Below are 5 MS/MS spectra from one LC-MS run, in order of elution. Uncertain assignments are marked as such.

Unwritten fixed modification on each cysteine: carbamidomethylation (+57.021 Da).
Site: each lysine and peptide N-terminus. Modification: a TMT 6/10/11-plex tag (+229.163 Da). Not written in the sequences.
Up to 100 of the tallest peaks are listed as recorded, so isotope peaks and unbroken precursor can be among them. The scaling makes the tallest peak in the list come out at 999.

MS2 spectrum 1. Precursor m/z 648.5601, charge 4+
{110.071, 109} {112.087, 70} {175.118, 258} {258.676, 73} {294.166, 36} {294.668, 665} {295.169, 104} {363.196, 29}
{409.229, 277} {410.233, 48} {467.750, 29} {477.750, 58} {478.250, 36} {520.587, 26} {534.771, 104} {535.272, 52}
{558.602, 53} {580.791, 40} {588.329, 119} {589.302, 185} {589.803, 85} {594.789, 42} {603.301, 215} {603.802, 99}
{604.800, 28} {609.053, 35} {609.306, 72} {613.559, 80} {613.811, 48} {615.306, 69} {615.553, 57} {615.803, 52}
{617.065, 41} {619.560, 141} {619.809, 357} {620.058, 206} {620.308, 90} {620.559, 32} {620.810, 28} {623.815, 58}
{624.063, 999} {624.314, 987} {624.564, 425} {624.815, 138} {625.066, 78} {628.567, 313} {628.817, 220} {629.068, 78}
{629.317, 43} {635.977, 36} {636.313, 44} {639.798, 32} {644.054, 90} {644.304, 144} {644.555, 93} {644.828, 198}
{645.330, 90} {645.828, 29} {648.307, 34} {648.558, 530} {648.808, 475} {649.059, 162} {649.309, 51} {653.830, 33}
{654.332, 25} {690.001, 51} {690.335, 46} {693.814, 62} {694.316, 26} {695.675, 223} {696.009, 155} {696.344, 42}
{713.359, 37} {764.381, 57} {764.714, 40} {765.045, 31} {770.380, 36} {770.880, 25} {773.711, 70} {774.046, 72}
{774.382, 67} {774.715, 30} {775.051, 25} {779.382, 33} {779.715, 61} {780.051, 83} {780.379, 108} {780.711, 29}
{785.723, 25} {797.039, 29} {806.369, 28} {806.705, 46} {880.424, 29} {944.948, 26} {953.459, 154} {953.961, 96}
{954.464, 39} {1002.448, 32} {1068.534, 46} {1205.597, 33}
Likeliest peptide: RSDHTQNHPQENVSRS[+79.9663]PHR (confidence 0.85); or RSDHTQNHPQENVS[+79.9663]RSPHR (confidence 0.10)
The site of the modification is ambiguous.
Monoisotopic mass: 2590.2101 Da; Explained intensity: 65%; Precursor neutral mass: 2590.211 Da
Peak identities under the best match: 175.118 (y(1)); 409.229 (y(3)); 693.814 (y(11)²⁺); 1002.448 (y(16)²⁺); 588.329 (b(3)); 294.668 (b(3)²⁺); 363.196 (b(4)²⁺); 477.750 (b(6)²⁺); 1068.534 (b(7)); 534.771 (b(7)²⁺); 1205.597 (b(8)); 603.301 (b(8)²⁺); 520.587 (b(11)³⁺); 558.602 (b(12)³⁺); 806.369 (b(18)³⁺); 294.166 (y(2)-H2O); 467.750 (y(8)-H3PO4²⁺); 644.828 (y(11)-H3PO4²⁺); 713.359 (y(12)-H3PO4²⁺); 770.380 (y(13)-H3PO4²⁺); 953.459 (y(16)-H3PO4²⁺); 594.789 (b(8)-NH3²⁺); 624.063 (prec-H3PO4⁴⁺); 644.054 (prec-H2O⁴⁺); 644.304 (prec-NH3⁴⁺); 648.558 (prec⁴⁺); 110.071 (H immonium); 112.087 (R-NH3 immonium); 295.169 (b(3)²⁺ isotope); 410.233 (y(3) isotope); 478.250 (b(6)²⁺ isotope); 535.272 (b(7)²⁺ isotope); 603.802 (b(8)²⁺ isotope); 624.314 (prec-H3PO4⁴⁺ isotope); 624.564 (prec-H3PO4⁴⁺ 2nd isotope); 624.815 (prec-H3PO4⁴⁺ 3rd isotope); 644.555 (prec-NH3⁴⁺ isotope); 645.330 (y(11)-H3PO4²⁺ isotope); 645.828 (y(11)-H3PO4²⁺ 2nd isotope); 648.808 (prec⁴⁺ isotope); 649.059 (prec⁴⁺ 2nd isotope); 649.309 (prec⁴⁺ 3rd isotope); 694.316 (y(11)²⁺ isotope); 770.880 (y(13)-H3PO4²⁺ isotope); 806.705 (b(18)³⁺ isotope); 953.961 (y(16)-H3PO4²⁺ isotope); 954.464 (y(16)-H3PO4²⁺ 2nd isotope)

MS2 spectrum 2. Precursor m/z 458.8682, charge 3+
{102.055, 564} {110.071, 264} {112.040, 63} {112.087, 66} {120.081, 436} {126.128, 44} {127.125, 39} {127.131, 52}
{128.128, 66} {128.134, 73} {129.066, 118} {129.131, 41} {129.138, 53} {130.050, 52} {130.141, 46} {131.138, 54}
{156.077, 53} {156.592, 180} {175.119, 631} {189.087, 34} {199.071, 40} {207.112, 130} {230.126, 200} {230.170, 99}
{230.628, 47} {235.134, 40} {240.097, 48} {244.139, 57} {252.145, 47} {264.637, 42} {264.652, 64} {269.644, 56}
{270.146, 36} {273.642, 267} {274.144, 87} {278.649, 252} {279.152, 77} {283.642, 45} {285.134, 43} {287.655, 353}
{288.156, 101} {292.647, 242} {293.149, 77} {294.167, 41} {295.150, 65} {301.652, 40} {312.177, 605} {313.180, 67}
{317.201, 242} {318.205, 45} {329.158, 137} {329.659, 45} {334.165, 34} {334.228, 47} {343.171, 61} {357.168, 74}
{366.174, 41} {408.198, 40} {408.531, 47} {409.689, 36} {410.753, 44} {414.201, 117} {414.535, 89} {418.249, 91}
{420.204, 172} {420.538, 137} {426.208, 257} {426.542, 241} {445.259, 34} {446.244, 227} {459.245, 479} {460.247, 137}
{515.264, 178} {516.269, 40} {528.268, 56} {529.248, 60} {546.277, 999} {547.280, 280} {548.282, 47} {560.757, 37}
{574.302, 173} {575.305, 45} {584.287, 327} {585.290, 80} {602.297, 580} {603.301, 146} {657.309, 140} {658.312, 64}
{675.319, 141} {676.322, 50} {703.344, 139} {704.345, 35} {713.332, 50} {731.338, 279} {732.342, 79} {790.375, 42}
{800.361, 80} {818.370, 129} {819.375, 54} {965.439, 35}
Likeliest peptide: SES[+79.9663]SESFHR (confidence 0.60); or SESS[+79.9663]ESFHR (confidence 0.40)
The site of the modification is ambiguous.
Precursor neutral mass: 1373.583 Da
Peak identities under the best match: 175.119 (y(1)); 312.177 (y(2)); 156.592 (y(2)²⁺); 230.126 (y(3)²⁺); 546.277 (y(4)); 273.642 (y(4)²⁺); 675.319 (y(5)); 317.201 (b(1)); 446.244 (b(2)); 294.167 (y(2)-H2O); 295.150 (y(2)-NH3); 528.268 (y(4)-H2O); 529.248 (y(4)-NH3); 264.637 (y(4)-H2O²⁺); 657.309 (y(5)-H2O); 329.158 (y(5)-H2O²⁺); 515.264 (b(3)-H3PO4); 602.297 (b(4)-H3PO4); 731.338 (b(5)-H3PO4); 818.370 (b(6)-H3PO4); 965.439 (b(7)-H3PO4); 418.249 (a(2)); 426.208 (prec-H3PO4³⁺); 285.134 (int(FH)); 102.055 (E immonium); 110.071 (H immonium); 112.087 (R-NH3 immonium); 120.081 (F immonium); 230.170 (cleaved tag); 126.128 (reporter ion); 127.125 (reporter ion); 127.131 (reporter ion); 128.128 (reporter ion); 128.134 (reporter ion); 129.131 (reporter ion); 129.138 (reporter ion); 130.141 (reporter ion); 131.138 (reporter ion); 230.628 (y(3)²⁺ isotope); 274.144 (y(4)²⁺ isotope); 313.180 (y(2) isotope); 318.205 (b(1) isotope); 329.659 (y(5)-H2O²⁺ isotope); 426.542 (prec-H3PO4³⁺ isotope); 516.269 (b(3)-H3PO4 isotope); 547.280 (y(4) isotope); 548.282 (y(4) 2nd isotope); 603.301 (b(4)-H3PO4 isotope); 658.312 (y(5)-H2O isotope); 676.322 (y(5) isotope); 732.342 (b(5)-H3PO4 isotope); 819.375 (b(6)-H3PO4 isotope)

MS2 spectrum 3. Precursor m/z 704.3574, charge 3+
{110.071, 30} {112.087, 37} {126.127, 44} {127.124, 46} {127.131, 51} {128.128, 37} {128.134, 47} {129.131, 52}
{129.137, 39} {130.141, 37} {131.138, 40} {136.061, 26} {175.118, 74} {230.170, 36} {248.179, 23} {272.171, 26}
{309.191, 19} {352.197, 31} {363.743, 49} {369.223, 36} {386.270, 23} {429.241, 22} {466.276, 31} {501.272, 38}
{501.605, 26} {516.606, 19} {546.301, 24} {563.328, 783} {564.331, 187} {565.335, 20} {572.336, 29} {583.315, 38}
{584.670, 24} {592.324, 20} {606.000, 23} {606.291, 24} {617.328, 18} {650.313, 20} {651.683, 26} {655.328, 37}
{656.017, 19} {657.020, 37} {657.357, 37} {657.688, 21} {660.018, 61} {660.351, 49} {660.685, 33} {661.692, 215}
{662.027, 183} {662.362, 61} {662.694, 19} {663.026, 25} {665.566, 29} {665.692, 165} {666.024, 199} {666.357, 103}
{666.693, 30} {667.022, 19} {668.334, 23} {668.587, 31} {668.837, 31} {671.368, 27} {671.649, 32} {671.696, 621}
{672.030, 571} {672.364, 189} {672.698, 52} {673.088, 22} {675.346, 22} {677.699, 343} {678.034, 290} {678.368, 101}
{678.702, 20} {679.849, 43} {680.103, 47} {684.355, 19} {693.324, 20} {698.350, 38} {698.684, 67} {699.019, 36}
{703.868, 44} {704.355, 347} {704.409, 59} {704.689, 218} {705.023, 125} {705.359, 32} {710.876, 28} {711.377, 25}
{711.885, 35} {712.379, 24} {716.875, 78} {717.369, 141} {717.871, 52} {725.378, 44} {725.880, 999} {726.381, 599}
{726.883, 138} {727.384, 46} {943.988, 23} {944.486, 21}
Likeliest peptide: RGEERPQTPST[+79.9663]PPPPR (confidence 0.85); or RGEERPQTPS[+79.9663]TPPPPR (confidence 0.10); or RGEERPQT[+79.9663]PSTPPPPR (confidence 0.05)
The site of the modification is ambiguous.
Monoisotopic mass: 2110.0524 Da; Explained intensity: 64%; Precursor neutral mass: 2110.050 Da
Peak identities under the best match: 175.118 (y(1)); 272.171 (y(2)); 369.223 (y(3)); 466.276 (y(4)); 563.328 (y(5)); 386.270 (b(1)); 572.336 (b(3)); 429.241 (b(5)²⁺); 592.324 (b(8)²⁺); 352.197 (y(3)-NH3); 546.301 (y(5)-NH3); 583.315 (b(8)-H2O²⁺); 725.880 (b(11)-H3PO4²⁺); 671.696 (prec-H3PO4³⁺); 698.350 (prec-H2O³⁺); 698.684 (prec-NH3³⁺); 704.355 (prec³⁺); 112.087 (R-NH3 immonium); 230.170 (cleaved tag); 126.127 (reporter ion); 127.124 (reporter ion); 127.131 (reporter ion); 128.128 (reporter ion); 128.134 (reporter ion); 129.131 (reporter ion); 129.137 (reporter ion); 130.141 (reporter ion); 131.138 (reporter ion); 564.331 (y(5) isotope); 565.335 (y(5) 2nd isotope); 672.030 (prec-H3PO4³⁺ isotope); 672.364 (prec-H3PO4³⁺ 2nd isotope); 672.698 (prec-H3PO4³⁺ 3rd isotope); 699.019 (prec-NH3³⁺ isotope); 704.689 (prec³⁺ isotope); 705.023 (prec³⁺ 2nd isotope); 705.359 (prec³⁺ 3rd isotope); 726.381 (b(11)-H3PO4²⁺ isotope); 726.883 (b(11)-H3PO4²⁺ 2nd isotope); 727.384 (b(11)-H3PO4²⁺ 3rd isotope)

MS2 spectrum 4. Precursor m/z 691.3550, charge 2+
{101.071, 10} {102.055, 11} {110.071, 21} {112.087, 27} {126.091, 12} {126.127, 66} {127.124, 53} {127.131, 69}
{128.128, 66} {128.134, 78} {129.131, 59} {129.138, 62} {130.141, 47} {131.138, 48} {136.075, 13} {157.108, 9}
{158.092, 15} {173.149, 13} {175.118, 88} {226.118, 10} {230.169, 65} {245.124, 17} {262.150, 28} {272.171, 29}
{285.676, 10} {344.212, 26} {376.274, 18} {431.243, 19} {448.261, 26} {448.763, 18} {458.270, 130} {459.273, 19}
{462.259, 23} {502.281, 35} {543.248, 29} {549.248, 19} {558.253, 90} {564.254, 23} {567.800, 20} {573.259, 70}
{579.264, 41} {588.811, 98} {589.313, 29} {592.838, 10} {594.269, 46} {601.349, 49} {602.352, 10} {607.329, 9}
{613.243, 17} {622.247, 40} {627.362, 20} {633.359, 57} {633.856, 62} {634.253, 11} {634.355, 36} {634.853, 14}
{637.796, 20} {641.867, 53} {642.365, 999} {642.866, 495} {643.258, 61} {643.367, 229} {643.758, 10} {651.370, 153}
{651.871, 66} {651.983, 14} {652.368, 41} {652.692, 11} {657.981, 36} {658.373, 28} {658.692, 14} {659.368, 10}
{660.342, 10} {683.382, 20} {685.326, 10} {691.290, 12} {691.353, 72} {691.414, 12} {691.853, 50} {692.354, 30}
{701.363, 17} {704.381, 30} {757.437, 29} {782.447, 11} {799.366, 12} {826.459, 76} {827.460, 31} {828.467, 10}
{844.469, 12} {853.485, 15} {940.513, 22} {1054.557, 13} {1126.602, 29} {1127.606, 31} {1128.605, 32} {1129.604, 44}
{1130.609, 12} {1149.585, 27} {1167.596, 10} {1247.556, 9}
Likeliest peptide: NSAVGVS[+79.9663]PVSR (confidence 0.99)
Monoisotopic mass: 1380.6965 Da; Explained intensity: 64%; Precursor neutral mass: 1380.695 Da
Peak identities: 175.118 (y(1)); 262.150 (y(2)); 458.270 (y(4)); 344.212 (b(1)); 431.243 (b(2)); 502.281 (b(3)); 601.349 (b(4)); 658.373 (b(5)); 757.437 (b(6)); 157.108 (y(1)-H2O); 158.092 (y(1)-NH3); 245.124 (y(2)-NH3); 683.382 (y(7)-H3PO4); 782.447 (y(8)-H3PO4); 853.485 (y(9)-H3PO4); 940.513 (y(10)-H3PO4); 826.459 (b(7)-H3PO4); 642.365 (prec-H3PO4²⁺); 691.353 (prec²⁺); 112.087 (R-NH3 immonium); 230.169 (cleaved tag); 126.127 (reporter ion); 127.124 (reporter ion); 127.131 (reporter ion); 128.128 (reporter ion); 128.134 (reporter ion); 129.131 (reporter ion); 129.138 (reporter ion); 130.141 (reporter ion); 131.138 (reporter ion); 459.273 (y(4) isotope); 602.352 (b(4) isotope); 642.866 (prec-H3PO4²⁺ isotope); 643.367 (prec-H3PO4²⁺ 2nd isotope); 691.853 (prec²⁺ isotope); 692.354 (prec²⁺ 2nd isotope); 827.460 (b(7)-H3PO4 isotope); 828.467 (b(7)-H3PO4 2nd isotope)

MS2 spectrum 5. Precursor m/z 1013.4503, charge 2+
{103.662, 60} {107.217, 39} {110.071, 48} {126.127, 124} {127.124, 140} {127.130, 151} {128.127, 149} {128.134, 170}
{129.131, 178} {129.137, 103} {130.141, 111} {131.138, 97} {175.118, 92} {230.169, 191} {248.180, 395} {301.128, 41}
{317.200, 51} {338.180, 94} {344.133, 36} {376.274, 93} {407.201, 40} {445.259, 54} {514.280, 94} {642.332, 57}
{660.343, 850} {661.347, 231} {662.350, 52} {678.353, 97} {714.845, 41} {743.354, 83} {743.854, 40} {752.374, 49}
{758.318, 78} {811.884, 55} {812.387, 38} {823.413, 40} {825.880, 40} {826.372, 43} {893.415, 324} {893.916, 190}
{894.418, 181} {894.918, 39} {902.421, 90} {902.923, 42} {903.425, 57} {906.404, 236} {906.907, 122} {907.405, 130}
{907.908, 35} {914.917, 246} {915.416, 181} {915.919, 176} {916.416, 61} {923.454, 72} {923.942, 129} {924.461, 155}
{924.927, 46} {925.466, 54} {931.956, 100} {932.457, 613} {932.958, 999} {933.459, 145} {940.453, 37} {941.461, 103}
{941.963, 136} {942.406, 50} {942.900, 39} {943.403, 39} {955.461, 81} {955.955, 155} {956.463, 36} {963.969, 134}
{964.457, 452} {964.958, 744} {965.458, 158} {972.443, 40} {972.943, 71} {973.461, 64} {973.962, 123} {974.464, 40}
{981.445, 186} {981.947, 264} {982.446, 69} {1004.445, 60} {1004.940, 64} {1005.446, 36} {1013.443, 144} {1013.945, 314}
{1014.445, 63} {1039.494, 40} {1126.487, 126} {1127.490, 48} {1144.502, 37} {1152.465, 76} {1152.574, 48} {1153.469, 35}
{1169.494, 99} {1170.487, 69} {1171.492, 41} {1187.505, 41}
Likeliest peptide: SQS[+79.9663]M[+15.9949]DIDTASCEK (confidence 0.90)
Monoisotopic mass: 2024.8838 Da; Explained intensity: 35%; Precursor neutral mass: 2024.886 Da
Peak identities: 376.274 (y(1)); 752.374 (y(4)); 823.413 (y(5)); 924.461 (y(6)); 1039.494 (y(7)); 1152.574 (y(8)); 317.200 (b(1)); 445.259 (b(2)); 514.280 (b(3)-H3PO4); 964.457 (prec-H3PO4²⁺); 981.445 (prec-CH4SO²⁺); 1004.445 (prec-H2O²⁺); 1013.443 (prec²⁺); 230.169 (cleaved tag); 126.127 (reporter ion); 127.124 (reporter ion); 127.130 (reporter ion); 128.127 (reporter ion); 128.134 (reporter ion); 129.131 (reporter ion); 129.137 (reporter ion); 130.141 (reporter ion); 131.138 (reporter ion); 925.466 (y(6) isotope); 964.958 (prec-H3PO4²⁺ isotope); 965.458 (prec-H3PO4²⁺ 2nd isotope); 981.947 (prec-CH4SO²⁺ isotope); 982.446 (prec-CH4SO²⁺ 2nd isotope); 1004.940 (prec-H2O²⁺ isotope); 1005.446 (prec-H2O²⁺ 2nd isotope); 1013.945 (prec²⁺ isotope); 1014.445 (prec²⁺ 2nd isotope)

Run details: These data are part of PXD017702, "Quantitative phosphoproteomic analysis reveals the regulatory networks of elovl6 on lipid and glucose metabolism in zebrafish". Taxon: Danio rerio. The study asks how loss of the fatty acid elongase elovl6 rewires lipid and glucose metabolism in zebrafish liver. Livers of wild-type and elovl6 knockout fish (three fish pooled per sample, three samples per genotype) were analysed by transcriptomics, TMT proteomics and TMT phosphoproteomics. These runs are high-pH fractions of one TMT-labelled, phosphopeptide-enriched pool holding both genotypes. Sample details: material: liver; extract: IMAC phosphopeptide enrichment; tmt mix: wild type and elovl6 knockout livers. Digested with trypsin. MS instrument: Q Exactive Plus | fragmentation: HCD.